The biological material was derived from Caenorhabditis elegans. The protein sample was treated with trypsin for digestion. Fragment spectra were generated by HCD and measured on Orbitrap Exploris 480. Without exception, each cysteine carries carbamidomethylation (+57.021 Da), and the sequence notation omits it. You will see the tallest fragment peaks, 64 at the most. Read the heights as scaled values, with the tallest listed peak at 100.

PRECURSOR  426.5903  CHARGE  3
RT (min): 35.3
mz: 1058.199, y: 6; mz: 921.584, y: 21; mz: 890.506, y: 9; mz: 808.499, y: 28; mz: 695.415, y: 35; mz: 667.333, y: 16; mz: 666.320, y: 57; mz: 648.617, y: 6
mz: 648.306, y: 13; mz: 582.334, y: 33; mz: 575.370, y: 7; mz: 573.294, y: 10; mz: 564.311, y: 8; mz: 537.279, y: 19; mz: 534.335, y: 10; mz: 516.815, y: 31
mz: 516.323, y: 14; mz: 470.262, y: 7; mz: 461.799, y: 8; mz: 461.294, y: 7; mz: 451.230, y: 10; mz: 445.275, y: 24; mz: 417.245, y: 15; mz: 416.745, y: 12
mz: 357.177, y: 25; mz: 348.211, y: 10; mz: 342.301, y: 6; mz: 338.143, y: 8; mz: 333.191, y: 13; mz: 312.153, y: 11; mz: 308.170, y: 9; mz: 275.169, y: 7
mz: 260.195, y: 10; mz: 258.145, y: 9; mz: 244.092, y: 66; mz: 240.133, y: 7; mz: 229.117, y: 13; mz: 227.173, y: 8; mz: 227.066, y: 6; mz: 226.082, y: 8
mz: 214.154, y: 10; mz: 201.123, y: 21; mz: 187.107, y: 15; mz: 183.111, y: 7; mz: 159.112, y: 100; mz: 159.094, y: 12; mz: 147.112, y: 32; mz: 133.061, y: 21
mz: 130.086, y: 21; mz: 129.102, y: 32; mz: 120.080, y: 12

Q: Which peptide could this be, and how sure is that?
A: IDQLILHGIQK 99%

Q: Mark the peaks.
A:
- y6, 695.415
- y5, 582.334
- y1-H2O, 129.102
- y1, 147.112
- y9-NH3++, 516.815
- y7, 808.499
- b3, 357.177
- y4, 445.275
- y8, 921.584
- y1-NH3, 130.086
- a2, 201.123
- b7++, 417.245
- b2, 229.117
- y6++, 348.211
- int. LHG, 308.170
- y2-NH3, 258.145
- b8, 890.506
- y8++ 13C, 461.799
- y8++, 461.294
- b4, 470.262
- y2, 275.169

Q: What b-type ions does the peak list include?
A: b2, b3, b4, b7 and b8.

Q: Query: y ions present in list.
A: y1, y2, y4, y5, y6, y7 and y8.

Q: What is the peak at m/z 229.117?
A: m/z: 229.117 | Ion: b2 | Description: the first 2 residues (ID), charge 1+

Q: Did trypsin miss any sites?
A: It has none.